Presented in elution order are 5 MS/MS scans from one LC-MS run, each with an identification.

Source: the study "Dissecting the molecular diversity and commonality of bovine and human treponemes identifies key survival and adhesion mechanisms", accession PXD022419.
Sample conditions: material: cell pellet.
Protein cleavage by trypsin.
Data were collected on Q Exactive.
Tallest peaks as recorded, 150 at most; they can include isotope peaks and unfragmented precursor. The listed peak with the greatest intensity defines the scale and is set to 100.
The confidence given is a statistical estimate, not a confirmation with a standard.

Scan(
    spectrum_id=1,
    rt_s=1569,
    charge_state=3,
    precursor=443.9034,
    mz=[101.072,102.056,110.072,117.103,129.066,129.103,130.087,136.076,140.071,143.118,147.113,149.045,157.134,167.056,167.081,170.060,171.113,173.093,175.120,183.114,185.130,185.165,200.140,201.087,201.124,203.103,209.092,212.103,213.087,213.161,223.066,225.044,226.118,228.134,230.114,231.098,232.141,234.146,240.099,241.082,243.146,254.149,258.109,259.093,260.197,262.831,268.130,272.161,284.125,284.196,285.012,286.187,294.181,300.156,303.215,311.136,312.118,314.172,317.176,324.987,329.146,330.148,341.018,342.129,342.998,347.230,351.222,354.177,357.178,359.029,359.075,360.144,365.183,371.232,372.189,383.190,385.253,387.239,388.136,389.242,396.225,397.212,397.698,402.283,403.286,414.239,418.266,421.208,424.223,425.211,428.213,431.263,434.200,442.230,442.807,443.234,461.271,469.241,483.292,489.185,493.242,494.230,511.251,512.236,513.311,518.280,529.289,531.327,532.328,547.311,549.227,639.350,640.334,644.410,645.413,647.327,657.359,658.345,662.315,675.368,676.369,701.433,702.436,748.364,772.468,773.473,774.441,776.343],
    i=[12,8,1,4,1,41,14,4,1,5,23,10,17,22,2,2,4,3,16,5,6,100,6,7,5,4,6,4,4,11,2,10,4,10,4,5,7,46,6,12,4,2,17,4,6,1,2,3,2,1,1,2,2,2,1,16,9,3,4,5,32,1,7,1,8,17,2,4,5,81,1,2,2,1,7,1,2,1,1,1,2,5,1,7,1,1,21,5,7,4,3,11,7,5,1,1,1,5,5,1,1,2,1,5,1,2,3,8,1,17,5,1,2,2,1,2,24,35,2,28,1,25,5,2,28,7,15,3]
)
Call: NKEPLTEEEIK
Assignment confidence: fairly high, 90%
Error: +4.5 ppm | Order taken from the database: N1-K2, L5-T6
Annotated peaks: 129.103 -> y1-H2O, 147.113 -> y1, 130.087 -> y1-NH3, 102.056 -> Imm-E, 372.189 -> b3, 260.197 -> y2, 469.241 -> b4, 226.118 -> b2-NH3, 354.177 -> b3-H2O, 243.146 -> b2, 647.327 -> y5, 518.280 -> y4, 371.232 -> y3-H2O, 389.242 -> y3
Looks chimeric with: IAGLEVKR/2 at m/z 443.28, with 175.120 -> y1, 185.130 -> b2, 303.215 -> y2, 402.283 -> y3, 531.327 -> y4, 644.410 -> y5, 701.433 -> y6, 772.468 -> y7

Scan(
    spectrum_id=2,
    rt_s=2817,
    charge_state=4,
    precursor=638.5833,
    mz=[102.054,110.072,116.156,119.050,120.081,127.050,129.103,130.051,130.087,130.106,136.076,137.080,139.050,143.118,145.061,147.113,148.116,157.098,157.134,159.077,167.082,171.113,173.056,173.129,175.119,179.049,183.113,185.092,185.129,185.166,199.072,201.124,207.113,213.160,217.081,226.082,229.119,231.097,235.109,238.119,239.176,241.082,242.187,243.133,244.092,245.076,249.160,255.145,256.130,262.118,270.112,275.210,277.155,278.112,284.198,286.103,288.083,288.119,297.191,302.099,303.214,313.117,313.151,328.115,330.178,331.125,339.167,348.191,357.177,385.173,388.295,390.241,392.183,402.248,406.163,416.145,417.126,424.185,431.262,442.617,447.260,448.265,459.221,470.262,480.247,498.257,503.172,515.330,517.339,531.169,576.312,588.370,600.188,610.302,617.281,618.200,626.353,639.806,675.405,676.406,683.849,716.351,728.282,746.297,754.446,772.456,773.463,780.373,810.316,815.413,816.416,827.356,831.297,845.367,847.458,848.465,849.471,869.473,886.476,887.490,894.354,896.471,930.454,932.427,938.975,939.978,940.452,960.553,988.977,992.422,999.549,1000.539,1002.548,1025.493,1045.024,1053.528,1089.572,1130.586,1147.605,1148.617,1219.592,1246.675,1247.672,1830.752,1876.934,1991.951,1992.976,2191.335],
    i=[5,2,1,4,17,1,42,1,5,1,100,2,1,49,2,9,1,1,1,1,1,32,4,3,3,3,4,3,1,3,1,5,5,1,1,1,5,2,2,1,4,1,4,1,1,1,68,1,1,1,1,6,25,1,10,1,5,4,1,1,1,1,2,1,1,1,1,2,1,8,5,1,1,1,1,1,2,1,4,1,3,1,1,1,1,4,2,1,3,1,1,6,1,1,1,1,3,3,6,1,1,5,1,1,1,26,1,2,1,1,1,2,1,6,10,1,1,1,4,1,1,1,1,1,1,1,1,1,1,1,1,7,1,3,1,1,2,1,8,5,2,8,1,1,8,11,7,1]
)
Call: AVIYLDGDENSKVFNNPSAELKK
Assignment confidence: high, 99%
Error: +2.9 ppm | Order taken from the database: A1-V2, D6-K12
Annotated peaks: 136.076 -> Imm-Y, 249.160 -> int. IY-CO, 143.118 -> a2, 129.103 -> y1-H2O, 171.113 -> b2, 772.456 -> y7, 277.155 -> int. IY, 120.081 -> Imm-F, 1991.951 -> y18, 284.198 -> b3, 147.113 -> y1, 1876.934 -> b17, 1147.605 -> y10, 1246.675 -> y11, 385.173 -> int. PSAE, 1000.539 -> y9, 675.405 -> y6, 275.210 -> y2, 588.370 -> y5, 201.124 -> int. LD-CO, 130.087 -> y1-NH3, 102.054 -> Imm-E, 388.295 -> y3, 1148.617 -> y10 isotope, 288.083 -> int. DGD, 229.119 -> int. LD, 242.187 -> int. LK, 173.056 -> int. DG, 498.257 -> int. PSAEL, 288.119 -> int. SAE, 447.260 -> b4, 185.166 -> int. VI-CO, 185.092 -> int. PS, 626.353 -> int. PSAELK, 517.339 -> y4, 145.061 -> int. DG-CO, 137.080 -> Imm-Y isotope, 417.126 -> int. DGDE, 256.130 -> int. PSA, 245.076 -> int. DE, 390.241 -> int. IYL, 213.160 -> int. VI, 930.454 -> b17-NH3^2+, 302.099 -> int. GDE, 869.473 -> y8-NH3, 217.081 -> int. DE-CO, 238.119 -> int. PSA-H2O, 159.077 -> int. SA, 157.098 -> int. PS-CO, 244.092 -> int. EN, 1130.586 -> y10-NH3, 167.082 -> int. PS-H2O, 313.117 -> int. ENS-H2O, 262.118 -> int. FN, 243.133 -> int. EL, 392.183 -> int. YLD, 330.178 -> int. NSK, 226.082 -> int. EN-H2O, 416.145 -> int. GDEN, 459.221 -> int. ENSK, 754.446 -> y7-H2O, 938.975 -> b17^2+, 331.125 -> int. ENS, 773.463 -> y7 isotope, 1247.672 -> y11 isotope, 676.406 -> y6 isotope, 148.116 -> y1 isotope, 130.106 -> y1-H2O isotope, 448.265 -> b4 isotope

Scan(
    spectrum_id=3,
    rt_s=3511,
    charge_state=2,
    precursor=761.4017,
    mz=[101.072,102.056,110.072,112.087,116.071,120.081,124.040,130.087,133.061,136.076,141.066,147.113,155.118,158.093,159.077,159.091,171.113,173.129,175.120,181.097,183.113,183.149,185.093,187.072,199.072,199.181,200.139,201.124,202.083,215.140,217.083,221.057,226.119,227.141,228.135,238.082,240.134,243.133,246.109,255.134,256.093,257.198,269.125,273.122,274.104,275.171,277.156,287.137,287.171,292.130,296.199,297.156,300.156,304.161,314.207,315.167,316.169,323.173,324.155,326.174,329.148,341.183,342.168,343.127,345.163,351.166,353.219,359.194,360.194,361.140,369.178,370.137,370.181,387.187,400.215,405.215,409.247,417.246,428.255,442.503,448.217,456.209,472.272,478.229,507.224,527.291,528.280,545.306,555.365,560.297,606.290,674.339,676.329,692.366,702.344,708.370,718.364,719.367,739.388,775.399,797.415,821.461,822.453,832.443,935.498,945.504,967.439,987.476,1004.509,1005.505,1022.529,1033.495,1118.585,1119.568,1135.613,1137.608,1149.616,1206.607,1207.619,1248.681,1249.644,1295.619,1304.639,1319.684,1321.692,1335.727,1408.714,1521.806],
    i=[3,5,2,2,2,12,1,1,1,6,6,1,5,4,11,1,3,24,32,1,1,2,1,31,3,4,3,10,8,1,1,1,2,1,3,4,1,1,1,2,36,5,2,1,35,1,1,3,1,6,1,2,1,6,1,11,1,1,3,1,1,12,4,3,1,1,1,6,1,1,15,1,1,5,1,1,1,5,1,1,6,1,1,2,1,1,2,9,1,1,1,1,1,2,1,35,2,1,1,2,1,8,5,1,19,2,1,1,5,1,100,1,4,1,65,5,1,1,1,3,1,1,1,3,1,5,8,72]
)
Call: GESIISNIYQIER
Assignment confidence: high, 99%
Error: +3.5 ppm | Order taken from the database: G1-E2
Annotated peaks: 1022.529 -> y8, 1135.613 -> y9, 256.093 -> b3-H2O, 708.370 -> y5, 274.104 -> b3, 175.120 -> y1, 187.072 -> b2, 173.129 -> int. SI-CO, 935.498 -> y7, 369.178 -> b4-H2O, 159.077 -> a2, 315.167 -> int. ISN, 201.124 -> int. SI, 545.306 -> y4, 821.461 -> y6, 202.083 -> int. SN, 304.161 -> y2, 292.130 -> int. YQ, 136.076 -> Imm-Y, 359.194 -> a4, 417.246 -> y3, 102.056 -> Imm-E, 387.187 -> b4, 1335.727 -> y11, 1004.509 -> y8-H2O, 158.093 -> y1-NH3, 1118.585 -> y9-NH3, 200.139 -> int. NI-CO, 287.137 -> y2-NH3, 228.135 -> int. NI, 199.072 -> int. ES-H2O, 101.072 -> Imm-Q, 478.229 -> int. SNIY, 297.156 -> int. ISN-H2O, 112.087 -> Imm-R-NH3, 528.280 -> y4-NH3, 215.140 -> int. IE-CO, 183.113 -> int. SI-H2O, 428.255 -> int. IISN, 217.083 -> int. ES, 405.215 -> int. IYQ, 243.133 -> int. IE, 296.199 -> int. SII-H2O, 246.109 -> a3, 400.215 -> y3-NH3, 527.291 -> y4-H2O, 277.156 -> int. IY, 314.207 -> int. SII, 1005.505 -> y8-H2O isotope, 370.181 -> b4-H2O isotope, 360.194 -> a4 isotope, 316.169 -> int. ISN isotope

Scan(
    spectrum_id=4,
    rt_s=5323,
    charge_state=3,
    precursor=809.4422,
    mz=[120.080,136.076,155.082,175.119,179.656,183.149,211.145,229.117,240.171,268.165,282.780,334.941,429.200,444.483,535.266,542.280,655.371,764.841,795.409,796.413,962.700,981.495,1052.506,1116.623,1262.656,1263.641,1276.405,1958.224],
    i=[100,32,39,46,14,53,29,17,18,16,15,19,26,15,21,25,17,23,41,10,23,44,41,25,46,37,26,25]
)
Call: EADILIIEPGIPLAGEFISC(+57.02)LR
Assignment confidence: fairly high, 90%
Error: +5.0 ppm | Order taken from the database: E1-I4, I7-I11, P12-L13, G15-E16, F17-I18, S19-L21
Annotated peaks: 120.080 -> Imm-F, 183.149 -> int. IP-CO, 175.119 -> y1, 1262.656 -> y11, 981.495 -> y8, 1052.506 -> y9, 795.409 -> y6, 155.082 -> int. PG, 211.145 -> int. IP, 429.200 -> b4, 542.280 -> b5, 535.266 -> y4, 229.117 -> int. DI, 655.371 -> b6, 268.165 -> int. PGI, 796.413 -> y6 isotope

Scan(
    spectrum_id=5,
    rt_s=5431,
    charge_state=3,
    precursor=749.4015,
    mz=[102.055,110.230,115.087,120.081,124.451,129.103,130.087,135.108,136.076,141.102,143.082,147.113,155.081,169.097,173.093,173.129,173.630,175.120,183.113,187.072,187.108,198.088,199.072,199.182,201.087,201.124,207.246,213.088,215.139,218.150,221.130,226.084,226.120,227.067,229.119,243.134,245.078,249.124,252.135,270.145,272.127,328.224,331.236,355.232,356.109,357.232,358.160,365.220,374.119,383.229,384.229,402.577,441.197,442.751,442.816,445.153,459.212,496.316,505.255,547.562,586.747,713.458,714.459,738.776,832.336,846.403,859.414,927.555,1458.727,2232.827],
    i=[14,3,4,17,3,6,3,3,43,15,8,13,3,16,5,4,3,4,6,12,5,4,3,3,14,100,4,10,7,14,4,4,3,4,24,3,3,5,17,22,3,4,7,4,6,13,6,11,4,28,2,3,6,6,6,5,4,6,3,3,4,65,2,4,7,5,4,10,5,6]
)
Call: DLETFLSLAAEEDVPATLIAK
Assignment confidence: fairly high, 90%
Error: +4.3 ppm | Order taken from the database: D1-L2, F5-E12, D13-V14, P15-L18
Annotated peaks: 201.124 -> a2, 713.458 -> y7, 383.229 -> int. PATL, 229.119 -> b2, 270.145 -> int. PAT, 252.135 -> int. PAT-H2O, 120.081 -> Imm-F, 169.097 -> int. PA, 141.102 -> int. PA-CO, 102.055 -> Imm-E, 218.150 -> y2, 201.087 -> int. AE, 147.113 -> y1, 357.232 -> y7^2+, 927.555 -> y9, 143.082 -> int. AA, 215.139 -> int. TL, 331.236 -> y3, 441.197 -> b4-H2O, 496.316 -> int. PATLI, 129.103 -> y1-H2O, 356.109 -> int. EED-H2O, 358.160 -> b3, 173.093 -> int. AT, 249.124 -> int. TF, 221.130 -> int. TF-CO, 459.212 -> b4, 227.067 -> int. ED-H2O, 328.224 -> int. TLI, 115.087 -> int. AA-CO, 374.119 -> int. EED, 243.134 -> int. LE, 155.081 -> int. AT-H2O, 130.087 -> y1-NH3, 272.127 -> int. AAE, 245.078 -> int. ED, 384.229 -> int. PATL isotope, 714.459 -> y7 isotope